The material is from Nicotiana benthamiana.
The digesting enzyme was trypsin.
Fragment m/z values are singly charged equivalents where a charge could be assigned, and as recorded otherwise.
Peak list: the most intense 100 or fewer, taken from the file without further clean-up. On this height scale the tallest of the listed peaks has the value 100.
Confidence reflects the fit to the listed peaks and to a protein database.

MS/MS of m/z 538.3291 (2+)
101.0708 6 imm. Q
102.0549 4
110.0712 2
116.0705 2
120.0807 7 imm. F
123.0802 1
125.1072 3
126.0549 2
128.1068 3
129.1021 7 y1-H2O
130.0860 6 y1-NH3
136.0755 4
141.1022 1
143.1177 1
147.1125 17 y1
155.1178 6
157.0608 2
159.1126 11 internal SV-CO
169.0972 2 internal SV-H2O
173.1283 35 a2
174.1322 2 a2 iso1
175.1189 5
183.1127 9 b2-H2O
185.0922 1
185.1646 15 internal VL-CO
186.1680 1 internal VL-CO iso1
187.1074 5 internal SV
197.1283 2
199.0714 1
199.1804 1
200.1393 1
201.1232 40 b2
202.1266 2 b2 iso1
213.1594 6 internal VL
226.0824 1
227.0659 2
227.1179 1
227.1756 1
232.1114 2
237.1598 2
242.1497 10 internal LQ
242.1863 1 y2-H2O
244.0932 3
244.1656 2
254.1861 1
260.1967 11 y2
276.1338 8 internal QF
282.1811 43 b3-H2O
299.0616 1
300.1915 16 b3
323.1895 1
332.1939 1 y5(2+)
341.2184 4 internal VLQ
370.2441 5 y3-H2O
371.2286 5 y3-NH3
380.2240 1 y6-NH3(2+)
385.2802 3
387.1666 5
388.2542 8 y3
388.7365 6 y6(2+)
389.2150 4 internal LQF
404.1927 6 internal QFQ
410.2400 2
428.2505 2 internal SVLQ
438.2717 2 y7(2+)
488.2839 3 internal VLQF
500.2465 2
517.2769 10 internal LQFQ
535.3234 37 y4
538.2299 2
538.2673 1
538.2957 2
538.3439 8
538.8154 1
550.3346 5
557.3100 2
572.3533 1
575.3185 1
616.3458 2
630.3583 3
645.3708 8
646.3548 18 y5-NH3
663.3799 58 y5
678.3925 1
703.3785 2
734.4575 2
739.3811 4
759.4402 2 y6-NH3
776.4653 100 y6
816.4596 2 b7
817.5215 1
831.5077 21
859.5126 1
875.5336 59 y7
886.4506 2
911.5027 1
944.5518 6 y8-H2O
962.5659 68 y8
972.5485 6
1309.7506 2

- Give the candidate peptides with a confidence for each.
  LSVLQFQIK
Est. probability: 99%
Other candidates: none